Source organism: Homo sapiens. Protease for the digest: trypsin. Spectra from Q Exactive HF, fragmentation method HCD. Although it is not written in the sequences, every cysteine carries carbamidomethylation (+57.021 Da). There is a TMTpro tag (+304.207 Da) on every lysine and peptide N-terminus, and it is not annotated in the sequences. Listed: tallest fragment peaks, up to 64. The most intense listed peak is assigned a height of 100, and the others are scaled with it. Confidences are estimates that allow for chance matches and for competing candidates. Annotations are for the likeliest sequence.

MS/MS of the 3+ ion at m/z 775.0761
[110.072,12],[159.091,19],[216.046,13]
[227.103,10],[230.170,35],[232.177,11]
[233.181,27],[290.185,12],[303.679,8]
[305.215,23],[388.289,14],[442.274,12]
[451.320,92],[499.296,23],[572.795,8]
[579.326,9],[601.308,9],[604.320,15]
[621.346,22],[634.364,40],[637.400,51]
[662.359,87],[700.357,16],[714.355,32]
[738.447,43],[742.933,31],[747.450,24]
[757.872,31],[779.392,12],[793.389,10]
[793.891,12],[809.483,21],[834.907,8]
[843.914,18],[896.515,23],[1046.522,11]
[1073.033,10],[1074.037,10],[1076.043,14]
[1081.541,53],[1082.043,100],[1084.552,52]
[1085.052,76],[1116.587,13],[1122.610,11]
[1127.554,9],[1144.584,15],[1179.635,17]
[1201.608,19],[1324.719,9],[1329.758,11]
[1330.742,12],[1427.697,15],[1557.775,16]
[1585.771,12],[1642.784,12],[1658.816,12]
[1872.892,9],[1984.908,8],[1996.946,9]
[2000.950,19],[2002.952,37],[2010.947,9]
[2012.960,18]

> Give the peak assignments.
159.09 imm. W, 305.22 tag ion, 451.32 y1, 572.80 b8(2+), 601.31 b9(2+), 604.32 b2-17, 621.35 b2, 637.40 y2, 714.36 b11(2+), 738.45 y3, 757.87 b12(2+), 793.39 b13(2+), 793.89 b13(2+) M+1, 809.48 y4, 834.91 b14-18(2+), 843.91 b14(2+), 896.52 y5, 1116.59 a8, 1122.61 y7, 1127.55 b8-17, 1144.58 b8, 1179.64 y8, 1201.61 b9, 1427.70 b11, 1557.78 a13, 1585.77 b13, 1872.89 b15

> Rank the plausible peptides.
- CRPGPGSQGPESATWK (very high)

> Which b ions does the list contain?
b2, b8, b9, b11, b12, b13, b14 and b15.

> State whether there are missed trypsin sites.
None.